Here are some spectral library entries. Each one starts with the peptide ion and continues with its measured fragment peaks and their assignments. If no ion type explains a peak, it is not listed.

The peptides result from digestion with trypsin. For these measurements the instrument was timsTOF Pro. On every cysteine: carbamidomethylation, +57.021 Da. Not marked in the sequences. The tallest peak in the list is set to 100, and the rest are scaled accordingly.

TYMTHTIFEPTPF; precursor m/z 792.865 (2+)
peak_mz:263.137 rel_int:91 ion:y2
peak_mz:443.226 rel_int:22 ion:y4-H2O
peak_mz:535.770 rel_int:11 ion:y9-H2O²⁺
peak_mz:572.263 rel_int:18 ion:y5-H2O
peak_mz:590.281 rel_int:10 ion:y5
peak_mz:634.270 rel_int:23 ion:b5
peak_mz:710.333 rel_int:10 ion:b12²⁺
peak_mz:737.342 rel_int:37 ion:y6
peak_mz:783.854 rel_int:21 ion:parent-H2O²⁺
peak_mz:784.362 rel_int:52 ion:parent-NH3²⁺
peak_mz:830.383 rel_int:29 ion:b7-H2O
peak_mz:848.390 rel_int:36 ion:b7
peak_mz:850.436 rel_int:10 ion:y7
peak_mz:995.456 rel_int:45 ion:b8
peak_mz:1124.495 rel_int:100 ion:b9
peak_mz:1304.596 rel_int:12 ion:b11-H2O
peak_mz:1322.598 rel_int:69 ion:b11
Conf.: 99%

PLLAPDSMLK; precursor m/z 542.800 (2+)
peak_mz:284.121 rel_int:9 ion:internal APD
peak_mz:300.116 rel_int:20 ion:internal PDS
peak_mz:324.228 rel_int:15 ion:b3
peak_mz:371.153 rel_int:4 ion:internal APDS
peak_mz:395.257 rel_int:6 ion:b4
peak_mz:431.156 rel_int:6 ion:internal PDSM
peak_mz:478.262 rel_int:19 ion:y4
peak_mz:672.339 rel_int:5 ion:y6-H2O
peak_mz:690.341 rel_int:100 ion:y6
peak_mz:694.375 rel_int:6 ion:b7
peak_mz:743.371 rel_int:9 ion:y7-H2O
peak_mz:761.375 rel_int:56 ion:y7
peak_mz:874.463 rel_int:62 ion:y8
peak_mz:987.552 rel_int:14 ion:y9
Conf.: 99%

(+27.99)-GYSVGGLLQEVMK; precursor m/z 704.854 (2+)
peak_mz:249.081 rel_int:7 ion:b2
peak_mz:258.106 rel_int:3 ion:internal QE
peak_mz:308.123 rel_int:5 ion:a3
peak_mz:318.105 rel_int:46 ion:b3-H2O
peak_mz:336.112 rel_int:27 ion:b3
peak_mz:371.191 rel_int:3 ion:internal LQE
peak_mz:407.191 rel_int:4 ion:internal YSVG
peak_mz:417.173 rel_int:27 ion:b4-H2O
peak_mz:488.246 rel_int:4 ion:y4-H2O
peak_mz:492.203 rel_int:31 ion:b5
peak_mz:634.317 rel_int:11 ion:y5
peak_mz:662.308 rel_int:8 ion:b7
peak_mz:662.340 rel_int:4 ion:y12²⁺
peak_mz:747.399 rel_int:34 ion:y6
peak_mz:860.490 rel_int:8 ion:y7
peak_mz:917.500 rel_int:14 ion:y8
peak_mz:956.521 rel_int:4 ion:y9-H2O
peak_mz:957.501 rel_int:5 ion:y9-NH3
peak_mz:974.524 rel_int:100 ion:y9
peak_mz:1073.602 rel_int:7 ion:y10
Conf.: 90%